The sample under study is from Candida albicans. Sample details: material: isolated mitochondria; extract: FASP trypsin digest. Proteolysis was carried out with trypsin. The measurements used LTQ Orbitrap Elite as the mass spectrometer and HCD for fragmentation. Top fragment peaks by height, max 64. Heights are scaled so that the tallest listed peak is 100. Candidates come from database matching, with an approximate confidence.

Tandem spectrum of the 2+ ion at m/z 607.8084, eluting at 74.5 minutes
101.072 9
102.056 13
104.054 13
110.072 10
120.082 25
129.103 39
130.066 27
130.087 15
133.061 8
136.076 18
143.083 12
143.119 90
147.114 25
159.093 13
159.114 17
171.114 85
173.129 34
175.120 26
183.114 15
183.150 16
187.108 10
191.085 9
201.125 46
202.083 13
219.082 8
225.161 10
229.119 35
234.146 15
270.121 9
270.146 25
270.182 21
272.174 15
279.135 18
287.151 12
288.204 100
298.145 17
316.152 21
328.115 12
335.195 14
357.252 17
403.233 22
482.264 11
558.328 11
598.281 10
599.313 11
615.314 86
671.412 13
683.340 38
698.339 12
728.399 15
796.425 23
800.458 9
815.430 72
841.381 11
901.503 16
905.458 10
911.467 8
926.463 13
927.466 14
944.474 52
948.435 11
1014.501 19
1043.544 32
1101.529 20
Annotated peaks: 147.11 y1 +K; 234.15 y2 +S; 335.20 y3 +T; 482.26 y4 +F; 683.34 y6 +SN; 796.43 y7 +I; 927.47 y8 +M; 1014.50 y9 +S; 1101.53 y10 +S; 201.13 b2 +IS; 129.10 y1-18; 130.09 y1-17; 183.11 b2-18; 270.15 b3-18; 173.13 a2; 104.05 imm. M; 120.08 imm. F
Best candidate: ISSMISNFTSK (99%)
PTMs: none
Formula: C52H87N13O18S
Calculated mass: 1213.6013 Da
Error: +0.8 ppm
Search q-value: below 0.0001
Source protein: Uncharacterized protein (CAALFM_C102000WA, A0A1D8PCP9)
Neutral mass: 1213.602 Da
Looks chimeric with: AVVESLPDDLR, charge 2, m/z 607.33; its peaks: 171.11 b2; 175.12 y1; 270.18 b3; 288.20 y2; 403.23 y3; 615.31 y5; 728.40 y6; 815.43 y7; 944.47 y8; 1043.54 y9